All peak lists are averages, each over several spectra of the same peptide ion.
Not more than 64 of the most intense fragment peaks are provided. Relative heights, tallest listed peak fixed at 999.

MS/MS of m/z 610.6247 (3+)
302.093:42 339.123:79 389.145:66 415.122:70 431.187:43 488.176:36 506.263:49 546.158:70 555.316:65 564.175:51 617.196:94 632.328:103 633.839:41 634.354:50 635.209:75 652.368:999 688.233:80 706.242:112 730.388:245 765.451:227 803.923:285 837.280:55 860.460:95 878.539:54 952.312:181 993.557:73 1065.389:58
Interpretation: EGDMMAAMDIIPATVHK
Confidence: very strong
Other candidates: -
Modified residues: none
Chemical formula: C77H128N20O25S3
Monoisotopic mass: 1828.8522 Da
Share of listed intensity explained: 75%
Bond coverage: 9 of 16
Stretches of unproven order: E1-D3, A13-K17
Identified fragments: {"y(6)": 652.368, "y(7)": 765.451, "b(9)": 952.312, "b(7)": 706.242, "b(6)-H2O": 617.196, "b(7)-H2O": 688.233, "b(6)": 635.209, "y(9)": 993.557, "b(4)-H2O": 415.122, "b(5)-H2O": 546.158, "int(AAMD)": 389.145, "y(5)": 555.316, "b(10)": 1065.389, "b(8)": 837.280, "y(8)": 878.539, "b(5)": 564.175, "y(6)-H2O": 634.354, "int(PATVH)": 506.263, "int(AMDI)": 431.187, "b(3)": 302.093, "y(12)++": 633.839}

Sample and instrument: The analysed material came from Zea mays. Fragment ions were generated by CID.